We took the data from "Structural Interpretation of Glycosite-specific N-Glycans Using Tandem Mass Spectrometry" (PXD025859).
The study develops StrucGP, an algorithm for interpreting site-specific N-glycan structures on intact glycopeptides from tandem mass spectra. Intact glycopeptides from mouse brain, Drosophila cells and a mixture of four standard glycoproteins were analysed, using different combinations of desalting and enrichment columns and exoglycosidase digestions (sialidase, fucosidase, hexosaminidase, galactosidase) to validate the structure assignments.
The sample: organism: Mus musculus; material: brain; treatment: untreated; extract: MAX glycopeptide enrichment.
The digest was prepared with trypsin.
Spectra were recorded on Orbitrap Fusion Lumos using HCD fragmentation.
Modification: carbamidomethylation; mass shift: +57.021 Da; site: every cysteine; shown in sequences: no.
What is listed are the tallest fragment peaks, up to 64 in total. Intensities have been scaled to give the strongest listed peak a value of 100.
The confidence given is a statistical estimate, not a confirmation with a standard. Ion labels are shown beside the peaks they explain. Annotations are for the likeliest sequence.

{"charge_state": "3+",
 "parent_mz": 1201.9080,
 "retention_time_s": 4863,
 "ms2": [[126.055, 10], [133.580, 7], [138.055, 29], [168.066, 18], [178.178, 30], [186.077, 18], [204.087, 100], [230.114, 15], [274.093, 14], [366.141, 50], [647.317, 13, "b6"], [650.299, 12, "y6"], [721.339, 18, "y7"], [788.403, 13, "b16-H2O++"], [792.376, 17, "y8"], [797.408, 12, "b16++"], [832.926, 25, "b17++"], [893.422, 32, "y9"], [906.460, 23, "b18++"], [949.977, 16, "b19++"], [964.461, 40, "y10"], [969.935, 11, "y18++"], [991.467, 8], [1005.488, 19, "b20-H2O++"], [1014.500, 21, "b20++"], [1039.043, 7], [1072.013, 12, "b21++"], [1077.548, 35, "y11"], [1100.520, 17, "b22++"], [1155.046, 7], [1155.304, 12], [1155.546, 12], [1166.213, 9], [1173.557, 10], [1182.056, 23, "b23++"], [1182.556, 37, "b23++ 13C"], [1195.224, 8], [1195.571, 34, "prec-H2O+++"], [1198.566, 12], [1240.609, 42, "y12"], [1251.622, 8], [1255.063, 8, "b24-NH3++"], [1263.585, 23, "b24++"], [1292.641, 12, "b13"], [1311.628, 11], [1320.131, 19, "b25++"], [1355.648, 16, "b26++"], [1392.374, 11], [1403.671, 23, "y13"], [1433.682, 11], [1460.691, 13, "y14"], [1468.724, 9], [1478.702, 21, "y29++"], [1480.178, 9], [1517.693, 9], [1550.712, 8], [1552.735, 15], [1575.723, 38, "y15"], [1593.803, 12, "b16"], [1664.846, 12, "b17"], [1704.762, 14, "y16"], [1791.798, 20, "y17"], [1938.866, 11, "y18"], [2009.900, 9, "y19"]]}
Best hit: TNVANFPGHSGPITSIAFSEN[Deamidated]GYYLATAADDSSVK via the M+1 peak - fairly high
Mods: deamidation on N21
Theoretical neutral mass: 3601.6849 Da
Share of listed intensity explained: 61%
Backbone bonds with an ion: 16 of 34